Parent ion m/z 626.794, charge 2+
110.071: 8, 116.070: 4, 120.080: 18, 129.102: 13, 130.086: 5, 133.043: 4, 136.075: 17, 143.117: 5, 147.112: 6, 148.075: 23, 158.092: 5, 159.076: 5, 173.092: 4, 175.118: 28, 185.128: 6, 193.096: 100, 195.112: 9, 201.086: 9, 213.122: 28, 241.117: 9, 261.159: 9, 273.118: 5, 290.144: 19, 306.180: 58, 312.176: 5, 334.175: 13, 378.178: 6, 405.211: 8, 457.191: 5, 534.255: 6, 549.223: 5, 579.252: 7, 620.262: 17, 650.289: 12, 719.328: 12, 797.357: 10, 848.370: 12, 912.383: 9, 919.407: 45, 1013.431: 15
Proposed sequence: [Carbamidomethyl]-YLAEVASGDDR [likely, 70%]
Peaks accounted for:
110.071: 8 = unassigned, 116.070: 4 = unassigned, 120.080: 18 = unassigned, 129.102: 13 = unassigned, 130.086: 5 = unassigned, 133.043: 4 = unassigned, 136.075: 17 = immonium Y, 143.117: 5 = unassigned, 147.112: 6 = unassigned, 148.075: 23 = unassigned, 158.092: 5 = y1-NH3, 159.076: 5 = AS internal, 173.092: 4 = AE-CO internal, 175.118: 28 = y1, 185.128: 6 = LA internal, 193.096: 100 = a1, 195.112: 9 = unassigned, 201.086: 9 = AE internal, 213.122: 28 = unassigned, 241.117: 9 = unassigned, 261.159: 9 = unassigned, 273.118: 5 = y2-NH3, 290.144: 19 = y2, 306.180: 58 = a2, 312.176: 5 = unassigned, 334.175: 13 = b2, 378.178: 6 = unassigned, 405.211: 8 = b3, 457.191: 5 = unassigned, 534.255: 6 = b4, 549.223: 5 = y5, 579.252: 7 = unassigned, 620.262: 17 = y6, 650.289: 12 = unassigned, 719.328: 12 = y7, 797.357: 10 = unassigned, 848.370: 12 = y8, 912.383: 9 = unassigned, 919.407: 45 = y9, 1013.431: 15 = unassigned

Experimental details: The analysed material came from Brugia malayi. The sample: material: microfilariae; time: microfilariae; treatment: PNGase F deglycosylation in 18O water; extract: total tryptic peptides (no enrichment). Enzymatic digestion was performed using trypsin. Which instrument and fragmentation? Q Exactive and HCD.